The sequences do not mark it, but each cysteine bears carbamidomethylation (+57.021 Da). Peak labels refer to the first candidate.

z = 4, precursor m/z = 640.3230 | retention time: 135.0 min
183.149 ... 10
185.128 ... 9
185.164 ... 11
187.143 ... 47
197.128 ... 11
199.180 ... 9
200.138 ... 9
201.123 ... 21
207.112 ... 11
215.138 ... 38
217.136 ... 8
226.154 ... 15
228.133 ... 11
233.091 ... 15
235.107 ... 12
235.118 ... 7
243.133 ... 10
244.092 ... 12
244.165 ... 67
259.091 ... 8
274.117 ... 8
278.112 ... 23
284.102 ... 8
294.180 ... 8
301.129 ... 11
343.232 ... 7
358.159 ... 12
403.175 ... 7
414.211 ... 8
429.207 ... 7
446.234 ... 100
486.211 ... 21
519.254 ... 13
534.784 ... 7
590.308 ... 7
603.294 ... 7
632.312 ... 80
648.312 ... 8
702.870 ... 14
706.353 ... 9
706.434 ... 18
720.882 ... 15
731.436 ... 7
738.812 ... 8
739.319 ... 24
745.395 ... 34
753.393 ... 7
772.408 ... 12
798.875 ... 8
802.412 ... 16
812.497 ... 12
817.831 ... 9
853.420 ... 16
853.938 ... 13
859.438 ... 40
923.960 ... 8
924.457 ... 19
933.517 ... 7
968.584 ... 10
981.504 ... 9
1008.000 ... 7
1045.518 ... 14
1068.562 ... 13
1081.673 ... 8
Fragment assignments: {"187.14": "y3(2+)", "197.13": "b2-H2O", "215.14": "b2", "720.88": "y12(2+)", "802.41": "y13(2+)", "923.96": "y15(2+)", "1008.00": "y17(2+)"}
Candidate: TLLESPANEYSADDRCLIHLLK - 0.85
PTMs: only the fixed ones
Chemical formula: C111H180N30O37S
Mass error: -8.5 ppm
Matched intensity: 14%
Backbone bonds with an ion: 6 of 21
From protein: Zgc:158403 (zgc:158403, A0A671XXT0)
Residues: 446-467
Protein's organism: Sparus aurata
Residues the ladder does not order: T1-L2, L3-S5, P6-A7, N8-E9, S11-H19, L20-K22

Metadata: The sample was sourced from Sparus aurata. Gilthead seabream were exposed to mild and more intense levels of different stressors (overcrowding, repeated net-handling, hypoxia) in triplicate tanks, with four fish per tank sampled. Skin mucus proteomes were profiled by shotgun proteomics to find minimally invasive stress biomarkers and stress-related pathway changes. Conditions of this sample: material: skin mucus; treatment: hypoxia. The protein sample was treated with trypsin for digestion. Measured on Q Exactive.